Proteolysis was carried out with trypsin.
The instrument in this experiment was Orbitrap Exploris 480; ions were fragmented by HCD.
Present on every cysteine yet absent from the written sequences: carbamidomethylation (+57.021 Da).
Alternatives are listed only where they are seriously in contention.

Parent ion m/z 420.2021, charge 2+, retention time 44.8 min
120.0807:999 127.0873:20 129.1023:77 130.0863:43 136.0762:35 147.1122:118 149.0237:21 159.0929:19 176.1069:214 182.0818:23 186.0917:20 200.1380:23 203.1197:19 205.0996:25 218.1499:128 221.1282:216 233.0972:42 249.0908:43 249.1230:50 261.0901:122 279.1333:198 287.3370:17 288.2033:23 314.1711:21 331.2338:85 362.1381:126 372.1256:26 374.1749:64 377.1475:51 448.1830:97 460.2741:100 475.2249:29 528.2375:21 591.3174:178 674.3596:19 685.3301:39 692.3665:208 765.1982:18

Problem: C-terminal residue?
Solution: Tyrosine, symbol Y.

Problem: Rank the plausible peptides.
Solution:
1. TM(+15.99)QALPY: 98%

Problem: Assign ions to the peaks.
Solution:
y1+	182.0818
y2+	279.1333
y5+	591.3174
b2+	249.0908
b3+	377.1475
b4+	448.1830
immonium Y	136.0762

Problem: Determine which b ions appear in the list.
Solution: b2, b3 and b4.

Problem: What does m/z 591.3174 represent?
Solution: m/z 591.3174 is identified as y5+, representing the last 5 residues (QALPY), charge 1+.

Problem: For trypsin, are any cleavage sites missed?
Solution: It has none.